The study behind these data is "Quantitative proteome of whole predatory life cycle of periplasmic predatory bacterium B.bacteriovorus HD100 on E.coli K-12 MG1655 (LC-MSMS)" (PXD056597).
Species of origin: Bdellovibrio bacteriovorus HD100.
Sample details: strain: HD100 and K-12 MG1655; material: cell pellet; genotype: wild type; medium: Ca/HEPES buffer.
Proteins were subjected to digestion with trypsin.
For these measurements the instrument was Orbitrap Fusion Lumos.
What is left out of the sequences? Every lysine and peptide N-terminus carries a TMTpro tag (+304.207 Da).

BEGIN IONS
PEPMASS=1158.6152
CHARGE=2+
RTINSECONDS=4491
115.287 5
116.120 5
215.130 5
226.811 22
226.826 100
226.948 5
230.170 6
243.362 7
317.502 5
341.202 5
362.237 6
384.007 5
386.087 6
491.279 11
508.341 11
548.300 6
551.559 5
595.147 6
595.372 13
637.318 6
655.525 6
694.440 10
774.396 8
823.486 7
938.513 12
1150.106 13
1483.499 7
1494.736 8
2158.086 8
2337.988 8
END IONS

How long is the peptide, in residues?
The peptide is 17 residues long.

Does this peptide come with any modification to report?
No modifications to list.

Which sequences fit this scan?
{"GEGPEGTYALVDEVSGK": 0.99}

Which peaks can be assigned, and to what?
508.341 (y2), 595.372 (y3), 694.440 (y4), 823.486 (y5), 938.513 (y6), 362.237 (b1), 491.279 (b2), 548.300 (b3), 774.396 (b5), 1150.106 (precursor-NH3²⁺)

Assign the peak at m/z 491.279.
The ion b2 accounts for m/z 491.279: the first 2 residues (GE), charge 1+.

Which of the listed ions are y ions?
y2, y3, y4, y5 and y6.

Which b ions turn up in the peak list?
b1, b2, b3 and b5.